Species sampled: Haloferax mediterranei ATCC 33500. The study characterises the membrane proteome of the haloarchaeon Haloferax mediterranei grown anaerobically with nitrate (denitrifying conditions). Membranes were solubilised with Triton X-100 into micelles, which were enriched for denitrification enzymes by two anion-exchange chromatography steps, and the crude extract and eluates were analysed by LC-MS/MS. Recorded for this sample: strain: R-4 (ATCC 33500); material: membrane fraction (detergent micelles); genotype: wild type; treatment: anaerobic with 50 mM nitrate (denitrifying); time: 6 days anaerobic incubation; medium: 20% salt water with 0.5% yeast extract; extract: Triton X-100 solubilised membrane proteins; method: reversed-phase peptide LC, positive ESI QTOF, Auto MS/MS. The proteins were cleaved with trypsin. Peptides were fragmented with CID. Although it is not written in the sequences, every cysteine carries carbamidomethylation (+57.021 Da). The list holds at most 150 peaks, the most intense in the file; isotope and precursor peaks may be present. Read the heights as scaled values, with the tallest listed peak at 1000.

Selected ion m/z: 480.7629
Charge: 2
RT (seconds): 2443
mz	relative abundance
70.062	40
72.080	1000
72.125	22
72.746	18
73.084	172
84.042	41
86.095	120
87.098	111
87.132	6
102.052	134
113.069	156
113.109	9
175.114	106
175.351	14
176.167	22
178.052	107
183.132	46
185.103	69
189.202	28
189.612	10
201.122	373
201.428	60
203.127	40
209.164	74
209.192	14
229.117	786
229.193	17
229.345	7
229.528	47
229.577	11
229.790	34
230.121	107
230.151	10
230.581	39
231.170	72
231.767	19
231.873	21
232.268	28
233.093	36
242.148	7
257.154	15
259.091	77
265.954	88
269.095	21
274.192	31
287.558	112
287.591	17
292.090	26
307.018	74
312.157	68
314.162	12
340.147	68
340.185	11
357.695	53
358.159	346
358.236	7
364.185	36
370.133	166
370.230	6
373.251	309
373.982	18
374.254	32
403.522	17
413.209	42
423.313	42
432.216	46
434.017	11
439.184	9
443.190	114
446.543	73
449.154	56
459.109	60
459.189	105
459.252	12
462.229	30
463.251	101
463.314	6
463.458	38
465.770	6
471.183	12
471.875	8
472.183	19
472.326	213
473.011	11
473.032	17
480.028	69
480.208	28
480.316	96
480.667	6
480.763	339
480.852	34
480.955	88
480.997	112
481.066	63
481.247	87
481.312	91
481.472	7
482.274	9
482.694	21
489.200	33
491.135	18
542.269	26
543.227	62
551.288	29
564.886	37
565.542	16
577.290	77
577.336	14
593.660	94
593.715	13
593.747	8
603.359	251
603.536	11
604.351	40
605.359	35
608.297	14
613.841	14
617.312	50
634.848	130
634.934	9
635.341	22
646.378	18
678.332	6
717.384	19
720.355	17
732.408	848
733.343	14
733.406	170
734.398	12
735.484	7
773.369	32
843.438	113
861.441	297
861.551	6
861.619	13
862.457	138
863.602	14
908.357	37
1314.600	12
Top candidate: VEEMVVVR, firm, 99%
Theoretical neutral mass: 959.5110 Da; Precursor mass error: +0.3 ppm; Intensity explained: 53%; Backbone bonds with an ion: 6 of 7; Neutral mass: 959.511 Da; Residues whose order the peaks leave open: V7-R8
Explained peaks: 72.080 is imm V | 73.084 is imm V iso1 | 201.122 is a2 | 229.117 is b2 | 259.091 is internal-EE | 274.192 is y2 | 340.147 is b3-H2O | 357.695 is y6-H2O^2+ | 358.159 is b3 | 373.251 is y3 | 374.254 is y3 iso1 | 471.183 is b4-H2O | 472.326 is y4 | 480.763 is parent^2+ | 489.200 is b4 | 603.359 is y5 | 732.408 is y6 | 733.406 is y6 iso1 | 843.438 is y7-H2O | 861.441 is y7